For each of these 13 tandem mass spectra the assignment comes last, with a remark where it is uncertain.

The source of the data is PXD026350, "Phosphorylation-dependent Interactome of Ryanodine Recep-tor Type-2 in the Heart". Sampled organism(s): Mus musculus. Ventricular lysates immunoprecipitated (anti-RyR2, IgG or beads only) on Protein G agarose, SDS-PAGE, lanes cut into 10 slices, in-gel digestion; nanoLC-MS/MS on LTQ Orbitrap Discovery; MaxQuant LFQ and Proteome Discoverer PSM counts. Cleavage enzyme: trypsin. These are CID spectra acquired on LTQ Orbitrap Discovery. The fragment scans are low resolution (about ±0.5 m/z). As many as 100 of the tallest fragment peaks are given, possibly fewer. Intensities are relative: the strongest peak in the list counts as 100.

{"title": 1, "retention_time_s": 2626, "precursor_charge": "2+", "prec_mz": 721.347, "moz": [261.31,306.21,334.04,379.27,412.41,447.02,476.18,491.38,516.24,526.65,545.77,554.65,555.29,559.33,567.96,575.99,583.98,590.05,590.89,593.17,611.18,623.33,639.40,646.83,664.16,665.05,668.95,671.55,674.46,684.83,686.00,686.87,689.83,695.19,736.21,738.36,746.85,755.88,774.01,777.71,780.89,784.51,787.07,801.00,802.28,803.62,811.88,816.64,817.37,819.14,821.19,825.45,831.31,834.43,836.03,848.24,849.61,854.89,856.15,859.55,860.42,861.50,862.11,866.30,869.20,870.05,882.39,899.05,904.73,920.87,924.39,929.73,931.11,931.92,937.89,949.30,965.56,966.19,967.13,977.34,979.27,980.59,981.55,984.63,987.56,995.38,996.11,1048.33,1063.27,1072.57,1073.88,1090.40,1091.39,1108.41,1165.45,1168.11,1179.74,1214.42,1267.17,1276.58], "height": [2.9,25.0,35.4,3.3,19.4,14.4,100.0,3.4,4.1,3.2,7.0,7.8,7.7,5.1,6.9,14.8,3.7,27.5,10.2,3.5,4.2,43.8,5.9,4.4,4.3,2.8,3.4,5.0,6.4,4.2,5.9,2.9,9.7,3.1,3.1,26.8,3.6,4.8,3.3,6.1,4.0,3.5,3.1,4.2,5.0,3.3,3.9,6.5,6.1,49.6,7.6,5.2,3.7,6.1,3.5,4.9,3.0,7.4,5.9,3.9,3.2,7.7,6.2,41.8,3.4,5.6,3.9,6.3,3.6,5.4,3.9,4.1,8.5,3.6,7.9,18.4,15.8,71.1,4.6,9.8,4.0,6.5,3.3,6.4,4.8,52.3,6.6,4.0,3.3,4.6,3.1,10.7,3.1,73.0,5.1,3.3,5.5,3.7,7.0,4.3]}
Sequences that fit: {"[Carbamidomethyl]-YLLEQDFPGM[Oxidation]R": "55%", "[Carbamidomethyl]-YLLEQDFP[Oxidation]GMR": "15%"}
Observed mass: 1440.679 Da
Annotated peaks for the leading candidate: 306.21 a2 | 334.04 b2 | 447.02 b3 | 476.18 y4 | 575.99 b4 | 623.33 y5 | 738.36 y6 | 802.28 b6-17 | 819.14 b6 | 848.24 y7-18 | 866.30 y7 | 949.30 b7-17 | 966.19 b7 | 967.13 b7 isotope | 977.34 y8-18 | 995.38 y8 | 1090.40 y9-18 | 1108.41 y9

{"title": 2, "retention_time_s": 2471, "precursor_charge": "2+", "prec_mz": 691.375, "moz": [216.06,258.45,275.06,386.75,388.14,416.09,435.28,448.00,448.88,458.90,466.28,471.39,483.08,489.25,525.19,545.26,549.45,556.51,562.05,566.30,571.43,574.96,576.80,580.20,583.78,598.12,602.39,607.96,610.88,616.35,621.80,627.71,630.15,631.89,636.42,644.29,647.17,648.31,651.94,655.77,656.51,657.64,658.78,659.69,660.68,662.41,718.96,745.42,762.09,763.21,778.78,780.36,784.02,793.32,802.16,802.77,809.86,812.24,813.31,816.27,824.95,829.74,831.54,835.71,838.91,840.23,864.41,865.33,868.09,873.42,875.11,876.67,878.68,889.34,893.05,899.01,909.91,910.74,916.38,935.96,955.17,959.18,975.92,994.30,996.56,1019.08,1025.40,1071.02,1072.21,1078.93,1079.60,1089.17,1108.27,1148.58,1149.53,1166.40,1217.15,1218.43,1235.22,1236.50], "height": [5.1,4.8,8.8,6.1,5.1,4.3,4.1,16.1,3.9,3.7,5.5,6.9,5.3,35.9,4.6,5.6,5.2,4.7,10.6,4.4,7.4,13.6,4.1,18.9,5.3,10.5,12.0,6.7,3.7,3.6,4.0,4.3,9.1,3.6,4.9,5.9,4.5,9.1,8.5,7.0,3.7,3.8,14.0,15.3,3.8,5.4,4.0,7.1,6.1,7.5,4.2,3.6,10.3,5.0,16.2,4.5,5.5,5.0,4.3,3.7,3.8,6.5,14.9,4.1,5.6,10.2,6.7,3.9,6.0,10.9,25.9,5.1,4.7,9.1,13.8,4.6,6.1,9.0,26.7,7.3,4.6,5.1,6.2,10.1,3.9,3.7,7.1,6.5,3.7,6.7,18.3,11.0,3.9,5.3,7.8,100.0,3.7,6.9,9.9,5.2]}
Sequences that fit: {"[Carbamidomethyl]-SASYNLSLTLQK": "65%"}
Observed mass: 1380.735 Da
Annotated peaks: 216.06 b2 | 275.06 y2 or a3 | 388.14 y3 | 448.00 b4-18 | 448.88 b4-18 isotope | 489.25 y4 | 562.05 b5-18 | 580.20 b5 | 602.39 y5 | 762.09 b7-18 | 763.21 b7-17 | 802.16 y7 | 893.05 b8 | 916.38 y8 | 994.30 b9 | 1079.60 y9 | 1149.53 y10-17 | 1166.40 y10 | 1218.43 b11-17

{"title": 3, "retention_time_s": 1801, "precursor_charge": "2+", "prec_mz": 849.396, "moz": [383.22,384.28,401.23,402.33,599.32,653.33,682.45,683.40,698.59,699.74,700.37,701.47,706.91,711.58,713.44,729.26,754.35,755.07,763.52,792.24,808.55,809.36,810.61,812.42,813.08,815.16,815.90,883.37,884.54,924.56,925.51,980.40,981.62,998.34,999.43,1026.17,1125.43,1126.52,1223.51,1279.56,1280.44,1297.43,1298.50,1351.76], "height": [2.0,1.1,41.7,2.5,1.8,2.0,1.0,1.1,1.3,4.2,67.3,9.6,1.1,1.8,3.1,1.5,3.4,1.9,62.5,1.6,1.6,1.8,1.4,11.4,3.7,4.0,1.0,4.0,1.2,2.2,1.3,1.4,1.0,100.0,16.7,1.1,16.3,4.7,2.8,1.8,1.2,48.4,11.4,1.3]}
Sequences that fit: {"[Carbamidomethyl]-DLPNRTEDPSDPER": "70%"}
Observed mass: 1696.777 Da
Annotated peaks: 401.23 y3 | 402.33 y3 isotope | 700.37 y6 | 701.47 y6 isotope | 754.35 b6 | 763.52 y13^2+ | 815.16 y7 | 883.37 b7 | 884.54 b7 isotope | 998.34 b8 | 999.43 b8 isotope | 1297.43 b11 | 1298.50 b11 isotope

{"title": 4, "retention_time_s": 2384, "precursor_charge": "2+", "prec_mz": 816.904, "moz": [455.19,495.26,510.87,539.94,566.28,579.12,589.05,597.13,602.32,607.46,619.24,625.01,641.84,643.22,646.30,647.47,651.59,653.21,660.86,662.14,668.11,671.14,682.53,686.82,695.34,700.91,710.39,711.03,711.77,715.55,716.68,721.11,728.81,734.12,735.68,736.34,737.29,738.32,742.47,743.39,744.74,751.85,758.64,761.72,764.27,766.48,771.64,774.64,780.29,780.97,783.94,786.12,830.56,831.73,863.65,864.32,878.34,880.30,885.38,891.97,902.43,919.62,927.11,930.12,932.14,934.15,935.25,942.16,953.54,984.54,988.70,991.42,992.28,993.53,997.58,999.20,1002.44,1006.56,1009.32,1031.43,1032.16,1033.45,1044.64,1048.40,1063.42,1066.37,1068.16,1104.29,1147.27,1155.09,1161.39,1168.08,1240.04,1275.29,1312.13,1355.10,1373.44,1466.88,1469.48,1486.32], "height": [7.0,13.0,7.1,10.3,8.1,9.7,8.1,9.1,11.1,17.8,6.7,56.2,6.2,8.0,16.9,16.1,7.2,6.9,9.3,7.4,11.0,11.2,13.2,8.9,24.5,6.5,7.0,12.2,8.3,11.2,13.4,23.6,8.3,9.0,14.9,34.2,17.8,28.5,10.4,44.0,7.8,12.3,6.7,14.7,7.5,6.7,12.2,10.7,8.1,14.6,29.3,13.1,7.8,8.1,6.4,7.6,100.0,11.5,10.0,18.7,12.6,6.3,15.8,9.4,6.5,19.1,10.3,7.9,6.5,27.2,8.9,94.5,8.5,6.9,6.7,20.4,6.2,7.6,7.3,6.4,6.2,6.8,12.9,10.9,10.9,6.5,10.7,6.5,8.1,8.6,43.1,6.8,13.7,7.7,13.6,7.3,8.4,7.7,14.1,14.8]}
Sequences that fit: {"[Carbamidomethyl]-GEGGNGLLAAM[Oxidation]EEAIK": "55%", "GE[Carbamidomethyl]GGNGLLAAM[Oxidation]EEAIK": "10%"}
Observed mass: 1631.793 Da
Annotated peaks for the leading candidate: 455.19 b5-17 | 589.05 y5 | 625.01 b7-17 | 695.34 y14^2+ | 736.34 y6 | 738.32 b8-17 | 878.34 y8 | 880.30 b10-17 | 991.42 y9 | 992.28 y9 isotope | 1161.39 y11 | 1373.44 b14

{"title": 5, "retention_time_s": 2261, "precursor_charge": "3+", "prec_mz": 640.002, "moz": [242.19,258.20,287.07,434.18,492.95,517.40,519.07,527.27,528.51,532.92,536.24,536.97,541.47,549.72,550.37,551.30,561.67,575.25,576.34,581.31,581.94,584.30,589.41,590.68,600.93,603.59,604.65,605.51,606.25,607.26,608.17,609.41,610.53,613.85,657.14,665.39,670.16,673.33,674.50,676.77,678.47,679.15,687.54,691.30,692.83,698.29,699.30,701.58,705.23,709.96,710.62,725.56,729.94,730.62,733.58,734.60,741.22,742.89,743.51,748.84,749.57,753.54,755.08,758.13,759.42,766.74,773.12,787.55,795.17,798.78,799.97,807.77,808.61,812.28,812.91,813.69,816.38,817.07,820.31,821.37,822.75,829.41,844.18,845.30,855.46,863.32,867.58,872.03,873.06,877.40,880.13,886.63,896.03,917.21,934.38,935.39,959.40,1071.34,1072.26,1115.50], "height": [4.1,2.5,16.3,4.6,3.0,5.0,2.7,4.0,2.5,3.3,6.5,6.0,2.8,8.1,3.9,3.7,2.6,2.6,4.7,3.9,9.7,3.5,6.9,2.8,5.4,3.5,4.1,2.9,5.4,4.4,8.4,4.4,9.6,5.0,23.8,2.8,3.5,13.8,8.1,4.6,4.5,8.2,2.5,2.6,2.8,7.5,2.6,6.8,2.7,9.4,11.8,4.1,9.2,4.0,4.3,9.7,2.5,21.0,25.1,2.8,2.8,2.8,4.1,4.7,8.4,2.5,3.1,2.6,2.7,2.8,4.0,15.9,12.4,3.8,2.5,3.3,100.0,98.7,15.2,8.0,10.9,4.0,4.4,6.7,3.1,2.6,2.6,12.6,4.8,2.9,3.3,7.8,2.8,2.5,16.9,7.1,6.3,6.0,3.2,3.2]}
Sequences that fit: {"[Carbamidomethyl]-TQFGDKIHNFGVIQEK": "80%"}
Observed mass: 1916.984 Da
Annotated peaks: 287.07 b2 | 434.18 b3 | 549.72 b9^2+ | 606.25 b5 | 657.14 y11^2+ | 673.33 y6 | 742.89 y13^2+ | 816.38 y14^2+ | 820.31 y7 | 821.37 y7 isotope | 934.38 y8 | 935.39 y8 isotope

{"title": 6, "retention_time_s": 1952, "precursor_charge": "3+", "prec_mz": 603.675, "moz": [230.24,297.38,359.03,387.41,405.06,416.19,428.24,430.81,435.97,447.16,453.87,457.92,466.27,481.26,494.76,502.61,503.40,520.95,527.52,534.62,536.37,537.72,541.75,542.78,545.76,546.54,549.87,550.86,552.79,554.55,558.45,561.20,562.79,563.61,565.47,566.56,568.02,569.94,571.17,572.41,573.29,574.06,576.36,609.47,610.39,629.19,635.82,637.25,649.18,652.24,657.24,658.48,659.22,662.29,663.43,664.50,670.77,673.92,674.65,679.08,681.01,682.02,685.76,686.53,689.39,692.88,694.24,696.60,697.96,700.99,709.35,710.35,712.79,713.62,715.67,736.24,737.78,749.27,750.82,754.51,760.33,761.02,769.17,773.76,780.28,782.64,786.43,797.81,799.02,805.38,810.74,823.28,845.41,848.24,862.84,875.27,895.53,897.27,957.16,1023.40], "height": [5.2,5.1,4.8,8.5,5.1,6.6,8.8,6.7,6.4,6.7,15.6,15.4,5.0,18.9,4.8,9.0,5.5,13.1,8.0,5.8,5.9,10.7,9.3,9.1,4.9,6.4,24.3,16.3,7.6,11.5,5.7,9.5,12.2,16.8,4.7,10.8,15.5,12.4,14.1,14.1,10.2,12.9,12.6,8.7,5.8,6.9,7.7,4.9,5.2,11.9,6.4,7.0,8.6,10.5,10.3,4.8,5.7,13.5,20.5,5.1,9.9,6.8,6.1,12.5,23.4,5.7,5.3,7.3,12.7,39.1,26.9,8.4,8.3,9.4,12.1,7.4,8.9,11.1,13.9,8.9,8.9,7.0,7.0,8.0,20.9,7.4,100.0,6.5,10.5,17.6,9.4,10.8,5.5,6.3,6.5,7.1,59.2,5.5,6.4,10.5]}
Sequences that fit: {"[Carbamidomethyl]-RAPVIDADKPVSSQLR": "65%"}
Observed mass: 1808.003 Da
Annotated peaks: 416.19 y3 | 457.92 y8^2+ | 481.26 b4 | 576.36 b5-18 | 689.39 y6 | 709.35 b6 | 710.35 b6 isotope | 786.43 y7 | 895.53 b8

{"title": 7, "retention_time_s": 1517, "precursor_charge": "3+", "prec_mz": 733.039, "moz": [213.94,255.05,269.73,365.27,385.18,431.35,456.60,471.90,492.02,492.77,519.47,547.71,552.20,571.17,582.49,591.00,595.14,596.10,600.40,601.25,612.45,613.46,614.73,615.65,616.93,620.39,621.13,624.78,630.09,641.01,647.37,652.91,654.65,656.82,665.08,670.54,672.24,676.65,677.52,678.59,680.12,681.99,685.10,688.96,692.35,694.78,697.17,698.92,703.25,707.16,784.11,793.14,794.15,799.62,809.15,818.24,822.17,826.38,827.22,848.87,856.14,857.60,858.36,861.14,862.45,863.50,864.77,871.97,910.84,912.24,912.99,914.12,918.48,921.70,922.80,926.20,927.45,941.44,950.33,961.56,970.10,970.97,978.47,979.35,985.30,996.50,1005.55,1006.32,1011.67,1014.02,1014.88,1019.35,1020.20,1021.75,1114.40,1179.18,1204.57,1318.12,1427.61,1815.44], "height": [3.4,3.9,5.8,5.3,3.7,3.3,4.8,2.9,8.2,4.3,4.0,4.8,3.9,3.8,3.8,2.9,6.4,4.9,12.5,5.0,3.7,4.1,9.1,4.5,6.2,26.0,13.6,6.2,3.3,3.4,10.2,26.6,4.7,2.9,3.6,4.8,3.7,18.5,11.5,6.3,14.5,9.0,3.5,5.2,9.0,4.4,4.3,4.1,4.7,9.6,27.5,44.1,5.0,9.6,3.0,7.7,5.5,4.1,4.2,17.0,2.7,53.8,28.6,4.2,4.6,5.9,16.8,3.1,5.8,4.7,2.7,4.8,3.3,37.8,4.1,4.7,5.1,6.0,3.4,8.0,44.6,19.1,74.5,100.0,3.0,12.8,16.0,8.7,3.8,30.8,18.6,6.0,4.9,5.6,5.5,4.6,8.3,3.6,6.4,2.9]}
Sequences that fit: {"[Carbamidomethyl]-LANKEESEKERPEEQAPR": "75%"}
Observed mass: 2196.095 Da
Annotated peaks: 492.02 y8^2+ | 600.40 y5 | 601.25 y5 isotope | 613.46 b5 | 614.73 y15^3+ | 620.39 y10^2+ | 652.91 y16^3+ | 676.65 y17^3+ or y11-17^2+ | 685.10 y11^2+ | 784.11 y13-18^2+ | 793.14 y13^2+ | 799.62 b13^2+ | 826.38 y7 | 848.87 y14-17^2+ or y14-18^2+ | 857.60 y14^2+ | 921.70 y15^2+ | 941.44 b8-17 | 978.47 y16^2+ | 1014.02 y17^2+

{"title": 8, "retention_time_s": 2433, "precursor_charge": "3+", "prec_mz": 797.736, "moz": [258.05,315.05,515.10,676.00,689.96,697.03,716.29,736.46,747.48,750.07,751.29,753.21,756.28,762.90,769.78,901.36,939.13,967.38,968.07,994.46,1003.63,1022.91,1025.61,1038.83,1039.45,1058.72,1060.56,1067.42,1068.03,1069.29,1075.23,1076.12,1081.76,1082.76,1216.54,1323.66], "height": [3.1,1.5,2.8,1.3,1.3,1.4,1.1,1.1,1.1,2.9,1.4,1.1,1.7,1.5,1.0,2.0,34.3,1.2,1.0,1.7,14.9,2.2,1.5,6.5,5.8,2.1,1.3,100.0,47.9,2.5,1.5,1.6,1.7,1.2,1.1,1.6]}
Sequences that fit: {"[Carbamidomethyl]-SLGAEPLEVDLKESGEGQGGYAK": "35%"}
Observed mass: 2390.186 Da
Annotated peaks: 258.05 b2 | 515.10 b5 | 939.13 y18^2+ | 1003.63 y19^2+ | 1038.83 y20^2+ | 1067.42 y21^2+

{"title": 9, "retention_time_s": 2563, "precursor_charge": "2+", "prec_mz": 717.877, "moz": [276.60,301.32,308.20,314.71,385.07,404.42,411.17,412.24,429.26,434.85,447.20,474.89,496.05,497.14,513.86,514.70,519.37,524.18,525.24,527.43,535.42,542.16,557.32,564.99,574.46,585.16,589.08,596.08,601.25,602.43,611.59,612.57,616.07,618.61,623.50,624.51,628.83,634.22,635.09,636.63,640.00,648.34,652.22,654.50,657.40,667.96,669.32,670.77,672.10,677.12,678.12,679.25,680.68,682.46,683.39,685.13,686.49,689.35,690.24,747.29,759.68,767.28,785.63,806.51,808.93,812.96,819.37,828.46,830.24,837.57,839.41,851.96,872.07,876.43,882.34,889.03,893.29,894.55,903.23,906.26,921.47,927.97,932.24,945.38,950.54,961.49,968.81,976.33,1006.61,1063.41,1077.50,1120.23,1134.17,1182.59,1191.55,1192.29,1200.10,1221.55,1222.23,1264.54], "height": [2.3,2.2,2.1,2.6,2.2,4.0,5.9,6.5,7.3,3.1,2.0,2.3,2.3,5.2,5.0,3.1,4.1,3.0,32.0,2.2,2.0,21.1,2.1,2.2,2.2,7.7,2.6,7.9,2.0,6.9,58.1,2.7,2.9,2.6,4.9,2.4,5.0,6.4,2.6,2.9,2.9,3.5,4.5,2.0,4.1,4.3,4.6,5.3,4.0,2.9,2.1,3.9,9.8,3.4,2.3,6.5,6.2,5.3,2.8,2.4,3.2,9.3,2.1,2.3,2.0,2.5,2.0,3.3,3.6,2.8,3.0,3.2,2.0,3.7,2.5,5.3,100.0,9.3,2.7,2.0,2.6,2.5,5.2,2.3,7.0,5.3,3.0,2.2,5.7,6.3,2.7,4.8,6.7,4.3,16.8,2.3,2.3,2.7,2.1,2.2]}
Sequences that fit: {"[Carbamidomethyl]-SVAGGLPGAGFYGPK": "65%"}
Observed mass: 1433.739 Da
Annotated peaks: 411.17 b5-18 | 429.26 b5 | 447.20 y4-17 | 524.18 b6-18 | 542.16 b6 | 611.59 y5 | 612.57 y5 isotope | 767.28 b9 | 893.29 y9 | 1063.41 y11 | 1191.55 y13 or b13

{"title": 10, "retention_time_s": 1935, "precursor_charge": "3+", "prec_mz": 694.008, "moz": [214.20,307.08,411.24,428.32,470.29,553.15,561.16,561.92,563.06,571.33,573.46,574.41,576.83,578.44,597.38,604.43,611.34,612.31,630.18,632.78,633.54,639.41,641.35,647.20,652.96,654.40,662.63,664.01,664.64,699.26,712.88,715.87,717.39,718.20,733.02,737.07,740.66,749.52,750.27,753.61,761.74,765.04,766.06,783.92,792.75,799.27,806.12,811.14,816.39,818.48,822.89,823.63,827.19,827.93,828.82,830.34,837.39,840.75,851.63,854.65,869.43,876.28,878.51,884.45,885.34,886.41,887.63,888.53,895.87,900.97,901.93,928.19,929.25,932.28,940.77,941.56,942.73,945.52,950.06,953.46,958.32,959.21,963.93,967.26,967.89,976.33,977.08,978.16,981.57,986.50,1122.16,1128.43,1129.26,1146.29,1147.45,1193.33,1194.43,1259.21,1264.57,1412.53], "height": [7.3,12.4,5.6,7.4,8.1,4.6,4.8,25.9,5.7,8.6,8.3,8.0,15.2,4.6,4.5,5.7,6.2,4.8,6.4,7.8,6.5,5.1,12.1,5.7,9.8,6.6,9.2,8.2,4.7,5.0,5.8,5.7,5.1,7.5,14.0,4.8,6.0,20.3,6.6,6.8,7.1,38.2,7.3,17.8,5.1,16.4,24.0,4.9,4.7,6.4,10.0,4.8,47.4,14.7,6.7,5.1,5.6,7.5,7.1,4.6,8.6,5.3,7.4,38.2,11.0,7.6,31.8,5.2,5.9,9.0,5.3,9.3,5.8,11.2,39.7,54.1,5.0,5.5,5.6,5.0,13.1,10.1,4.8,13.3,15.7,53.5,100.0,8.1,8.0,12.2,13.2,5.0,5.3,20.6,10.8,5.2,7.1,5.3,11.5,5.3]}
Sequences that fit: {"KALDSTTVAAH[Carbamidomethyl]ESEIYC[Carbamidomethyl]K": "75%"}
Observed mass: 2079.002 Da
Annotated peaks: 307.08 y2 | 411.24 b4-17 | 428.32 b4 | 470.29 y3 | 561.92 y8^2+ | 576.83 b11^2+ | 597.38 y9^2+ | 641.35 b12^2+ | 699.26 b7-18 | 717.39 b7 | 733.02 y12^2+ | 749.52 b14^2+ | 799.27 y6 | 806.12 b15^2+ | 816.39 b8 | 827.19 y14^2+ | 869.43 b9-18 | 884.45 y15^2+ | 887.63 b16^2+ | 928.19 y7 | 929.25 y7 isotope | 940.77 y16^2+ | 958.32 b10 or b17-18^2+ | 967.26 b17^2+ or y17-18^2+ | 976.33 y17^2+ | 1193.33 y9 | 1264.57 y10

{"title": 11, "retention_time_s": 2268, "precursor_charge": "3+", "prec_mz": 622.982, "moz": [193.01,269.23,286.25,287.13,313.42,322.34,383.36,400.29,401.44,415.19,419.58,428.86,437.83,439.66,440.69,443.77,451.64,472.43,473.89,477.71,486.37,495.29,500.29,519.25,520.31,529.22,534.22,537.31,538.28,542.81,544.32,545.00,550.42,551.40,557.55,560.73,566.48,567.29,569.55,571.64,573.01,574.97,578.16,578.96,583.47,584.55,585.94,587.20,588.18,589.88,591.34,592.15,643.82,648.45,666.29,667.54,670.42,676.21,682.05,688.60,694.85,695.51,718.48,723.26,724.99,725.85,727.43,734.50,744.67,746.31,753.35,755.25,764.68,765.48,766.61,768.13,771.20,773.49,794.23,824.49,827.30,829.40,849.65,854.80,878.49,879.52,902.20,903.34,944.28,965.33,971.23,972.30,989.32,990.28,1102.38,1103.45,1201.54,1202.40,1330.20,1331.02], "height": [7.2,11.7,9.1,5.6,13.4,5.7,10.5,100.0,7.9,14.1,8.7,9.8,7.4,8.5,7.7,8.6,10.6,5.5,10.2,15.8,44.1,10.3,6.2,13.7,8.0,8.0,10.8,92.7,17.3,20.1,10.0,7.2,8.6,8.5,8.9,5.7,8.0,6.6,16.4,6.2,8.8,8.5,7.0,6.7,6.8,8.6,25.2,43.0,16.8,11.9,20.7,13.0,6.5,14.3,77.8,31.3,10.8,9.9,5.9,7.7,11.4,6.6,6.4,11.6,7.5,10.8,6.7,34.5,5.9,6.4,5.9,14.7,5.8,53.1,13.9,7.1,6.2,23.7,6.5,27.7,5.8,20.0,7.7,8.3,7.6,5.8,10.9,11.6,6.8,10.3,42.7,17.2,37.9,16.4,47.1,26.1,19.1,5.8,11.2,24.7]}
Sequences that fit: {"[Carbamidomethyl]-YTGRGYFSLVEHPQR": "70%"}
Observed mass: 1865.924 Da
Annotated peaks: 193.01 a1 | 269.23 y4^2+ | 400.29 y3 | 401.44 y3 isotope | 439.66 y7^2+ | 451.64 b7^2+ | 486.37 b8-18^2+ | 495.29 b8^2+ | 519.25 y4-18 | 537.31 y4 | 538.28 y4 isotope | 542.81 b9-18^2+ | 666.29 y5 | 734.50 b12^2+ | 755.25 b6 | 765.48 y6 | 766.61 y6 isotope | 773.49 y13^2+ | 878.49 y7 | 965.33 y8 | 989.32 b8 | 990.28 b8 isotope | 1102.38 b9 | 1103.45 b9 isotope | 1201.54 b10 | 1202.40 b10 isotope

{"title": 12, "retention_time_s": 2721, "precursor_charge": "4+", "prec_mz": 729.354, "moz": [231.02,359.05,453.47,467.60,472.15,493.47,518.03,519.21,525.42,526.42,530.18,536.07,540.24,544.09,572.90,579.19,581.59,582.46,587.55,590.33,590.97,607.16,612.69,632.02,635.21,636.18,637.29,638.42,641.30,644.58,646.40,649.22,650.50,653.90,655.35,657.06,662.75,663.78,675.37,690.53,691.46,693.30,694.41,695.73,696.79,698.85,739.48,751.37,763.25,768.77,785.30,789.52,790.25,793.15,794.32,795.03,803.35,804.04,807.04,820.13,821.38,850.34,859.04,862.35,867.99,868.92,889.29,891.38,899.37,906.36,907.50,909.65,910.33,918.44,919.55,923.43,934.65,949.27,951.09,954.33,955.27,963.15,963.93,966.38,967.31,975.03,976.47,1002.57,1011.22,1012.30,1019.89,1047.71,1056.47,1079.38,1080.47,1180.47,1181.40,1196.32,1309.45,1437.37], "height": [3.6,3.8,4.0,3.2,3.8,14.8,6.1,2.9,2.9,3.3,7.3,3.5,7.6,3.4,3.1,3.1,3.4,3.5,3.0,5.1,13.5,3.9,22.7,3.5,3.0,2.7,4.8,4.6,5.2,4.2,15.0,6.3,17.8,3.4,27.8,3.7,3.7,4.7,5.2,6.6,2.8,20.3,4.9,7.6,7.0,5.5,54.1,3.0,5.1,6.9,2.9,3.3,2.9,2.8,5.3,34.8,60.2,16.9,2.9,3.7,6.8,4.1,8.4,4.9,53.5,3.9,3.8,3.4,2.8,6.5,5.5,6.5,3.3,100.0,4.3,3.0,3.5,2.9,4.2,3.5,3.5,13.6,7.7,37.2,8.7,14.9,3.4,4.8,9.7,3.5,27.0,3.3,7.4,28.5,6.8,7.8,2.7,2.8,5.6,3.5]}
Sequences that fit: {"KLEFDGLYITEQPSEDDIKGQW[Dioxidation]DR": "85%"}
Observed mass: 2913.387 Da
Annotated peaks: 493.47 y12^3+ | 590.97 b10^2+ | 612.69 y15^3+ | 646.40 b11-18^2+ | 650.50 y16^3+ | 655.35 b11^2+ | 693.30 y5 | 694.41 y5 isotope | 739.48 y12^2+ | 785.30 b7-18 | 803.35 b7 or y13^2+ | 821.38 y6 | 859.04 y14-18^2+ | 867.99 y14^2+ | 918.44 y15^2+ | 966.38 b8 | 967.31 b8 isotope | 975.03 y16^2+ | 1056.47 y17^2+ | 1079.38 b9 | 1080.47 b9 isotope | 1180.47 b10 | 1181.40 b10 isotope | 1309.45 b11

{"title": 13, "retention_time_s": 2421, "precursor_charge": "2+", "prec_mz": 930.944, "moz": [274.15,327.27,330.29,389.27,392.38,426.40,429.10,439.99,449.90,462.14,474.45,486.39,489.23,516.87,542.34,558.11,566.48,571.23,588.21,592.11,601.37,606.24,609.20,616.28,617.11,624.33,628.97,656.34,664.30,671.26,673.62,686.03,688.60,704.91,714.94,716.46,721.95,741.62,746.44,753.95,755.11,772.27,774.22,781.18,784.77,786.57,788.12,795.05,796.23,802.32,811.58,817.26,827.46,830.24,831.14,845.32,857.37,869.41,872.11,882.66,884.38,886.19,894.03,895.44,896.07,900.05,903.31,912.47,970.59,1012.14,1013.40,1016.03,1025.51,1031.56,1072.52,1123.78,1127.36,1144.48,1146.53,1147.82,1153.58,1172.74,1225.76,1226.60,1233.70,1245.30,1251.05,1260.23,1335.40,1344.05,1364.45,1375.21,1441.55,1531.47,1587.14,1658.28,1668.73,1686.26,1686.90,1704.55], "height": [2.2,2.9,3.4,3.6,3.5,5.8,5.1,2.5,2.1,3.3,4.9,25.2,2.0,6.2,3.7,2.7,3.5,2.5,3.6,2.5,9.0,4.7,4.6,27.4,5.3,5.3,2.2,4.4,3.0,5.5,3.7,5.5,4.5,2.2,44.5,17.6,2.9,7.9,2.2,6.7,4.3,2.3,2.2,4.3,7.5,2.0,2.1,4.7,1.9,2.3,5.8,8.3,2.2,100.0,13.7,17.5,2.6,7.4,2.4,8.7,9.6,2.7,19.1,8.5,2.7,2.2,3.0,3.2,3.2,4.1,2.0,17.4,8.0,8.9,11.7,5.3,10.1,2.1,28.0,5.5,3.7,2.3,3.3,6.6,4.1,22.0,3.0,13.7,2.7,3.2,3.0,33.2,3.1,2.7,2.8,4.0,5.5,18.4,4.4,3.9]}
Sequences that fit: {"[Carbamidomethyl]-VTC[Carbamidomethyl]VVVDVSEDDPDVR": "90%"}
Observed mass: 1859.873 Da
Annotated peaks: 274.15 y2 | 389.27 y3 | 486.39 y4 | 489.23 a4 | 588.21 a5 | 601.37 y5 | 616.28 b5 | 617.11 b5 isotope | 714.94 b6 | 716.46 y6 | 830.24 b7 | 831.14 b7 isotope | 845.32 y7 | 1013.40 y9-18 | 1031.56 y9 | 1127.36 b10-18 | 1146.53 y10 | 1245.30 y11 | 1260.23 b11 | 1375.21 b12 | 1668.73 b15-18 | 1704.55 y15